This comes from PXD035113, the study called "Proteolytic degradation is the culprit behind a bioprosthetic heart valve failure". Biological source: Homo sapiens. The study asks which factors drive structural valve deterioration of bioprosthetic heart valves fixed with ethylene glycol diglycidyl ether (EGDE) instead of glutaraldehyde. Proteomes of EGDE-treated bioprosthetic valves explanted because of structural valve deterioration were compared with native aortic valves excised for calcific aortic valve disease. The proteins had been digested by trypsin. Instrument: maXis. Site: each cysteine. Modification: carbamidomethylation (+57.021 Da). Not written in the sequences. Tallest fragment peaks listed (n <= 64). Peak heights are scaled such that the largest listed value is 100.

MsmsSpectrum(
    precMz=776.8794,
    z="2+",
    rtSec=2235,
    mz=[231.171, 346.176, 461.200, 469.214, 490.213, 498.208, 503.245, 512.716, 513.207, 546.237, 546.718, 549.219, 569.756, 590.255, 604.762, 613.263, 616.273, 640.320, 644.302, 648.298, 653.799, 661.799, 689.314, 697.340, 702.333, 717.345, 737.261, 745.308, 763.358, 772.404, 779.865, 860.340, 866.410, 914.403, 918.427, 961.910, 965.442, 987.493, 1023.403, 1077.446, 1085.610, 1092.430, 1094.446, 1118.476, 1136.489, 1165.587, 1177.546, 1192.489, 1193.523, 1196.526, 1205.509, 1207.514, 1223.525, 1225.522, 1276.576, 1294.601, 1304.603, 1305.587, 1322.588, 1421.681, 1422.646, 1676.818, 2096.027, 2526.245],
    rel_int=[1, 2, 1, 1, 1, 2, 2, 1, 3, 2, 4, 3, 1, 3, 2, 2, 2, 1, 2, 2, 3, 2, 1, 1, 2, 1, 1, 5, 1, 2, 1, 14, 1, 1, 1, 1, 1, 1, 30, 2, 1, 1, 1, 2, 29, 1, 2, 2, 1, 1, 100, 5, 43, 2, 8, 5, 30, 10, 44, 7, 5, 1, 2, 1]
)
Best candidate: RMPCAEDYLSVVL
Conf.: 99%
Elemental formula: C67H109N17O21S2 | Calculated mass: 1551.7425 Da | Mass error: +1.1 ppm | Share of listed intensity explained: 66% | Cleavages seen: 7 of 12 | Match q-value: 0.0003 | Observed mass: 1551.744 Da | Termini: one end was not made by the enzyme
Annotation: 231.171 is y2, 616.273 is b5, 661.799 is b11++, 702.333 is b12-H2O++, 745.308 is b6, 860.340 is b7, 1023.403 is b8, 1118.476 is b9-H2O, 1136.489 is b9, 1205.509 is b10-H2O, 1223.525 is b10, 1294.601 is a11, 1322.588 is b11